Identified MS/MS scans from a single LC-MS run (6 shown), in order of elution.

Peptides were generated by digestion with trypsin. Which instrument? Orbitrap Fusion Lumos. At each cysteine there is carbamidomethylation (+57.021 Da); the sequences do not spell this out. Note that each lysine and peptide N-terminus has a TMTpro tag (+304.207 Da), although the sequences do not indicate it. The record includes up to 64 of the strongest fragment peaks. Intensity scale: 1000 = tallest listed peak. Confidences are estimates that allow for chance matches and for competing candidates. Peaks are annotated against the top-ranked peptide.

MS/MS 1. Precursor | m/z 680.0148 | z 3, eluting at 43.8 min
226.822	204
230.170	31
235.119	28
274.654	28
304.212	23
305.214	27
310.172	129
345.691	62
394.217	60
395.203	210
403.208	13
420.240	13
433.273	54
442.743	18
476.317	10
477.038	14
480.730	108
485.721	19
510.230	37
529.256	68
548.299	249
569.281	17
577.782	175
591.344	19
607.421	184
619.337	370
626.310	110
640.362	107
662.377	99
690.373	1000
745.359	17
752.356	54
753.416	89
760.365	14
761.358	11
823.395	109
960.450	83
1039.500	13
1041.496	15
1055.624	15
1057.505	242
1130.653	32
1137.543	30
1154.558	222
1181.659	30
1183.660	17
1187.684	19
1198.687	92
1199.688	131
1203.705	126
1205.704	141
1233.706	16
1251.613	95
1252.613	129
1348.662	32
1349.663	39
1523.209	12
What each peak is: y3 +GYR = 395.203, y4 +D = 510.230, y6 +IE = 752.356, y7 +A = 823.395, y8 +H = 960.450, y8++ = 480.730, y9 +P = 1057.505, y9++ = 529.256, y10 +P = 1154.558, y10++ = 577.782, y11 +P = 1251.613, y11++ = 626.310, y12 +P = 1348.662, b1 +Q = 433.273, b2 +D = 548.299, b3 +A = 619.337, b4 +A = 690.373, y9-H2O = 1039.500, a3 = 591.344, a4 = 662.377, int PH = 235.119, int PPHA = 403.208, tag ion = 305.214, y11 isotope = 1252.613, y12 isotope = 1349.663
Proposed sequence: QDAAPPPPHAIEDGYR (99%)

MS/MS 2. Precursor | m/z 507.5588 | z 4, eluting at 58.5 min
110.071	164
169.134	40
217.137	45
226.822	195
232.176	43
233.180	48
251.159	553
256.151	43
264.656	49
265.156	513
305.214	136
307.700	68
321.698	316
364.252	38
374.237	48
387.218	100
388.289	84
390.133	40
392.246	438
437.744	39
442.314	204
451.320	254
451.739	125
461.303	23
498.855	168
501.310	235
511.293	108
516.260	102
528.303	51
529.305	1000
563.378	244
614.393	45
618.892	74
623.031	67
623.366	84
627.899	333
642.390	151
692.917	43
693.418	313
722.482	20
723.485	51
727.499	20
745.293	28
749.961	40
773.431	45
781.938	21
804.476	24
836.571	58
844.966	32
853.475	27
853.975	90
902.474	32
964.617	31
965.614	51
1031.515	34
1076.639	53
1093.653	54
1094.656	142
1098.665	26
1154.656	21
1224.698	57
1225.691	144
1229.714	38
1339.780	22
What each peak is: y1 +K = 451.320, y2++ +K = 442.314, y3++ +L = 498.855, y4++ +E = 563.378, y5++ +E = 627.899, y6++ +M = 693.418, y7++ +L = 749.961, b1 +S = 392.246, b2 +H = 529.305, b2++ = 265.156, b3 +L = 642.390, b3++ = 321.698, b4 +M = 773.431, b4++ = 387.218, b5 +E = 902.474, b5++ = 451.739, b6 +E = 1031.515, b6++ = 516.260, y5-H2O++ = 618.892, b2-H2O = 511.293, b2-H2O++ = 256.151, a1 = 364.252, a2 = 501.310, a3 = 614.393, int MEE = 390.133, int EELK = 804.476, imm(H) = 110.071, tag ion = 305.214
Proposed sequence: SHLMEELKK (99%)

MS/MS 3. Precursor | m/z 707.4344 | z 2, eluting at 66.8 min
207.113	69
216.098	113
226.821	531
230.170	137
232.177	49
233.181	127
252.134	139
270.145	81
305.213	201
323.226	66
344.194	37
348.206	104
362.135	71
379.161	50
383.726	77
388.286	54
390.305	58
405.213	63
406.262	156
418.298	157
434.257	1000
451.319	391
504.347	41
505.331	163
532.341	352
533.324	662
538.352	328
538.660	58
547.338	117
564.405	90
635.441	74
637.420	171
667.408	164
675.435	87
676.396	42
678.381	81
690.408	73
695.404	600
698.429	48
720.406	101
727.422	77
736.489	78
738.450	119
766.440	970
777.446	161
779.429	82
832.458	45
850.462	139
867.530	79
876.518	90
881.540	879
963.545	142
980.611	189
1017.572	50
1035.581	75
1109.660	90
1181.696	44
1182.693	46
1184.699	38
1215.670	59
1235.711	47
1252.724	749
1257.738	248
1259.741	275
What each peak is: y1 +K = 451.319, y2 +I = 564.405, y3 +A = 635.441, y4 +T = 736.489, y5 +M = 867.530, y6 +I = 980.611, b1 +E = 434.257, b2 +I = 547.338, b3 +M = 678.381, b4 +T = 779.429, b5 +A = 850.462, b6 +I = 963.545, b5-H2O = 832.458, a1 = 406.262, precursor-H2O++ = 698.429, tag ion = 305.213
Proposed sequence: EIMTAIK (99%)

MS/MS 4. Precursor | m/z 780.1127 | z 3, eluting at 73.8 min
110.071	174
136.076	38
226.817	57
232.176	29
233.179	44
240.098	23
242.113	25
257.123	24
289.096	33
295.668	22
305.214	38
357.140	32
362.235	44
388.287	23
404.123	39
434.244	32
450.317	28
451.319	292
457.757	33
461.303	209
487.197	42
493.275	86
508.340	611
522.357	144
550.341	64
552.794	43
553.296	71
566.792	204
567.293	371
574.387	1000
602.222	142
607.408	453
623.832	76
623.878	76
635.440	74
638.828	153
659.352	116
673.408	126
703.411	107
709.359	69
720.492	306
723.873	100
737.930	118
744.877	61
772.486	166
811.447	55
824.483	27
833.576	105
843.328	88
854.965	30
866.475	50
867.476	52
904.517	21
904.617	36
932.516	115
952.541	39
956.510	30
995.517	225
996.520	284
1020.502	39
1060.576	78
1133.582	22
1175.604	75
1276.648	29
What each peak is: y1 +K = 451.319, y2 +G = 508.340, y3 +V = 607.408, y4 +I = 720.492, y5 +I = 833.576, y6 +A = 904.617, b1 +G = 362.235, b2 +V = 461.303, b3 +L = 574.387, b5 +PT = 772.486, b6 +C = 932.516, b7 +Q = 1060.576, b8 +D = 1175.604, b9 +T = 1276.648, a6 = 904.517, int CQ = 289.096, int CQD = 404.123, int PTCQ = 487.197, int PTCQD = 602.222, tag ion = 305.214
Proposed sequence: GVLPTCQDTGTAIIVGK (99%)
Probable second peptide in the scan: TIASFQQQLSDM[Oxidation]GYK, charge 3, m/z 781.08; its peaks: b5 = 824.483, b6 = 952.541, y6 = 1020.502, y7 = 1133.582

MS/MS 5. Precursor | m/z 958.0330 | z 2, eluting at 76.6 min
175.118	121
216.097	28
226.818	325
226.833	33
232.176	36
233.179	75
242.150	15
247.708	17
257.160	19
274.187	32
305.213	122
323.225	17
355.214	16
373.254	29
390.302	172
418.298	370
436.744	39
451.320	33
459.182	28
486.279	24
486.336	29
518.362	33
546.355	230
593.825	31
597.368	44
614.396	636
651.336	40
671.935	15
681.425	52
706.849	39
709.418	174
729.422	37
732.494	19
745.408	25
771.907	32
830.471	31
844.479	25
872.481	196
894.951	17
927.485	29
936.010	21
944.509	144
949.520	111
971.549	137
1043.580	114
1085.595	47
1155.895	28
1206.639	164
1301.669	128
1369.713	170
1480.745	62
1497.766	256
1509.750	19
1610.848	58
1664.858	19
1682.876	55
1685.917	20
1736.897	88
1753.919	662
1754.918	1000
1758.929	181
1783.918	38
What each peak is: y1 +R = 175.118, y2 +V = 274.187, y3 +V = 373.254, y4 +L = 486.336, y5 +Q = 614.396, y6 +D = 729.422, y7 +T = 830.471, y8 +N = 944.509, y9 +V = 1043.580, y10 +Y = 1206.639, y11 +Y = 1369.713, y12 +Q = 1497.766, b1 +L = 418.298, b2 +Q = 546.355, b3 +Y = 709.418, b4 +Y = 872.481, b5 +V = 971.549, b6 +N = 1085.595, b8 +TD = 1301.669, y2-NH3 = 257.160, y5-NH3 = 597.368, y8-NH3 = 927.485, y12-NH3 = 1480.745, a1 = 390.302, a2 = 518.362, a3 = 681.425, precursor-NH3++ = 949.520, int NT = 216.097, int QL = 242.150, int NTDQ = 459.182, tag ion = 305.213
Proposed sequence: LQYYVNTDQLVVR (99%)

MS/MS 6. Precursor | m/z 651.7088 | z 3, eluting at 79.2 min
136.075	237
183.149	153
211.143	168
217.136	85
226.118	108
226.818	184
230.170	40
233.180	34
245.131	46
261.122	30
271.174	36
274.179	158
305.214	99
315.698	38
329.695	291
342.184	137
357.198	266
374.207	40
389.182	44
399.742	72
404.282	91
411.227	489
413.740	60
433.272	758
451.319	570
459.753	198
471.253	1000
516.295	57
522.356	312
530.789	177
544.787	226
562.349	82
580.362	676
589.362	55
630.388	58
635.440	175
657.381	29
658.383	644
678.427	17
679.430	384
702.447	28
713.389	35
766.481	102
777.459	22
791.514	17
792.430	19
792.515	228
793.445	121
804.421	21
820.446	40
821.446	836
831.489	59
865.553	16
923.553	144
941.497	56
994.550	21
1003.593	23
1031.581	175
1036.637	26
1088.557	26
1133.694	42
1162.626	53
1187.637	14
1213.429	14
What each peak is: y1 +K = 451.319, y2 +A = 522.356, y3 +L = 635.440, y4 +M = 766.481, y5 +V = 865.553, b1 +V = 404.282, b2++ +H = 271.174, b4 +GD = 713.389, b4++ = 357.198, b5++ +I = 413.740, b6 +D = 941.497, b6++ = 471.253, b7++ +F = 544.787, b8 +V = 1187.637, int ML-CO = 217.136, int ML = 245.131, tag ion = 305.214
Proposed sequence: VHGDIDFVMLAK (99%)
Probable second peptide in the scan: IGNIEYISDKEVLAK, charge 4, m/z 651.89; its peaks: b3 = 589.362, b4 = 702.447, b5 = 831.489, b6 = 994.550